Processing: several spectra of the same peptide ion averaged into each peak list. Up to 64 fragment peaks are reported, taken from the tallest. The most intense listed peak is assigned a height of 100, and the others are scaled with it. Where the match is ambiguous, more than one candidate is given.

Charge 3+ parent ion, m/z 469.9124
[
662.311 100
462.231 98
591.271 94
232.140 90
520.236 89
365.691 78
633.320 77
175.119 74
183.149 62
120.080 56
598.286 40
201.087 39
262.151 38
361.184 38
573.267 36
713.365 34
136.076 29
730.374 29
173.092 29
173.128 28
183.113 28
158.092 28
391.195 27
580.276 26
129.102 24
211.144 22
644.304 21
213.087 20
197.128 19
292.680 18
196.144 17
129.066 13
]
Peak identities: 120.080 is F immonium | 158.092 is y1-NH3 | 175.119 is y1 | 262.151 is y2 | 391.195 is y3 | 520.236 is y4 | 573.267 is y5-H2O | 591.271 is y5 | 644.304 is y6-H2O | 662.311 is y6
Top candidate: ELSFIRAAEESR [99%]
Source protein: Serpin B9 (SERPINB9, P50453); Residues: 118-129

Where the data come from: The sample derives from Homo sapiens. Fragmented by HCD.